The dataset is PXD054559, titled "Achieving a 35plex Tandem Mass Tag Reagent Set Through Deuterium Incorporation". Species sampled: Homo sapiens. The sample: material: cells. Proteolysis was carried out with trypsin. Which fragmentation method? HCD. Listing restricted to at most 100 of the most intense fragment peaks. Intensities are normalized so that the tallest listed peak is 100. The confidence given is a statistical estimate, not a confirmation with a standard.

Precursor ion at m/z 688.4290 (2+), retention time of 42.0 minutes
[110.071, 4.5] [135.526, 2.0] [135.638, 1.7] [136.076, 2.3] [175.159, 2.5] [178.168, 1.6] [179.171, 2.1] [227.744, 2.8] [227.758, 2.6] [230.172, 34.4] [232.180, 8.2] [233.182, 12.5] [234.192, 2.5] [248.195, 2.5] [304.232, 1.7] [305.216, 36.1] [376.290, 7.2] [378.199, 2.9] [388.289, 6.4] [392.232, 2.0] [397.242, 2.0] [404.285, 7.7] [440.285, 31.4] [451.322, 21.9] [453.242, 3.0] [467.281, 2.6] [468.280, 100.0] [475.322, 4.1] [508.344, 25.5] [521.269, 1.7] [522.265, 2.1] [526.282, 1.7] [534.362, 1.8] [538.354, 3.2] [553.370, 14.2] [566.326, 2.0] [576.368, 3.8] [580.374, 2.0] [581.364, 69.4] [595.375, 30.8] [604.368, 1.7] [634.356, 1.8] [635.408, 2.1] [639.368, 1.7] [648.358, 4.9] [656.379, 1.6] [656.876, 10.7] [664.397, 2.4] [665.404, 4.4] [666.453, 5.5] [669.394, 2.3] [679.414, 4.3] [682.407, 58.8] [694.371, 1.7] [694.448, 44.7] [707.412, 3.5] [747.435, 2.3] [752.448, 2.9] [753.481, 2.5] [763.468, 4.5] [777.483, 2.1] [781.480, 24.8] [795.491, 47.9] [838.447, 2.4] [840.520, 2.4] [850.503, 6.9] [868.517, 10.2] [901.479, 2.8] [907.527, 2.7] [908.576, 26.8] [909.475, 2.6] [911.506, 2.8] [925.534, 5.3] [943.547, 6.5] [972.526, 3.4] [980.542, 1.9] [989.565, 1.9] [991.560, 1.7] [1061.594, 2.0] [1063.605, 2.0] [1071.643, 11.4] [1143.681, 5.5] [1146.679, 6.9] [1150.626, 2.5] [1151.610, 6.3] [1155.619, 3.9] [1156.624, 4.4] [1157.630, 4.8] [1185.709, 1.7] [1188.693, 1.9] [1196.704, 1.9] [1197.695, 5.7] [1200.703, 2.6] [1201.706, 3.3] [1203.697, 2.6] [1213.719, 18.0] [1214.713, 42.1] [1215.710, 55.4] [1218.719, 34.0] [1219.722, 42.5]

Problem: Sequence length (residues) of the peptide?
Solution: It has 7 residues.

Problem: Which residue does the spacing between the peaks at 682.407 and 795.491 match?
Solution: The observed gap, 113.084, agrees with the residue mass of leucine or isoleucine (L/I), 113.084.

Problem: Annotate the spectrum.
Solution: 451.322 = y1, 508.344 = y2, 595.375 = y3, 682.407 = y4, 795.491 = y5, 908.576 = y6, 468.280 = b1, 581.364 = b2, 694.448 = b3, 781.480 = b4, 868.517 = b5, 925.534 = b6, 664.397 = y4-H2O, 777.483 = y5-H2O, 763.468 = b4-H2O, 850.503 = b5-H2O, 907.527 = b6-H2O, 440.285 = a1, 553.370 = a2, 666.453 = a3, 753.481 = a4, 840.520 = a5, 136.076 = immonium Y, 305.216 = tag ion

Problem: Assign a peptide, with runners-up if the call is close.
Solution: (tmtpro)-YILSSGK(tmtpro) 99%

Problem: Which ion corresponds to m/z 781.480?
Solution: Peak at m/z 781.480, assigned b4: the first 4 residues (YILS), charge 1+.

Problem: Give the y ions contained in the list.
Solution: y1, y2, y3, y4, y5 and y6.